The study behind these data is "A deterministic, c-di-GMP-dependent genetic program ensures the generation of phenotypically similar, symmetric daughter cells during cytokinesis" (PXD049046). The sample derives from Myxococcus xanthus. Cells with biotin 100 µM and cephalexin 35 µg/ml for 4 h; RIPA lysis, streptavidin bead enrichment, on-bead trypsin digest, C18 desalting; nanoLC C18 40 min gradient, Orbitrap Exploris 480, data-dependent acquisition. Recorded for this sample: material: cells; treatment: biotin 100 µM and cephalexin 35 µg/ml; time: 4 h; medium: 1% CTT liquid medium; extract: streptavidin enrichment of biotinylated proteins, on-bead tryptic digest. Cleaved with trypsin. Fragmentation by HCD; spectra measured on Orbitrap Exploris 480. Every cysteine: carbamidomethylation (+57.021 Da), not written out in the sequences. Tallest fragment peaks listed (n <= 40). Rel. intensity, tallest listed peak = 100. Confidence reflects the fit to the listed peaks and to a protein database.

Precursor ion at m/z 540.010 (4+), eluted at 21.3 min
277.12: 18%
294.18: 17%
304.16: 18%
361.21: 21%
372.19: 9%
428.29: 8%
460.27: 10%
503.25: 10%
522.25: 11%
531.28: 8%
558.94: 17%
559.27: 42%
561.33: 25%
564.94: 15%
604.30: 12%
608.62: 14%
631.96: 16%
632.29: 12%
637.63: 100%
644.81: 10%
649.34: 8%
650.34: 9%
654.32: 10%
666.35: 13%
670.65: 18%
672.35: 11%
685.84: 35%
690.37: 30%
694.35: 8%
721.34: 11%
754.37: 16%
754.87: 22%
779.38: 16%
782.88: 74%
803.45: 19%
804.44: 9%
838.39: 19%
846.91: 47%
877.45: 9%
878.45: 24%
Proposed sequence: FVSMQGHYNLVYREEER
How sure: 0.99
Modified residues: none
Formula: C95H141N27O29S
Bonds covered: 9 of 16
Measured neutral mass: 2156.011 Da
Residues whose order the peaks leave open: N9-E15, E16-R17
Assigned peaks:
m/z 304.16: y2
m/z 503.25: y11 3+
m/z 522.25: y12 3+
m/z 564.94: y13 3+
m/z 604.30: y9 2+
m/z 608.62: y14 3+
m/z 632.29: b6-H2O
m/z 637.63: y15 3+
m/z 670.65: y16 3+
m/z 685.84: y10 2+
m/z 754.37: y11 2+
m/z 754.87: y11 2+ isotope
m/z 782.88: y12 2+
m/z 838.39: y13-NH3 2+
m/z 846.91: y13 2+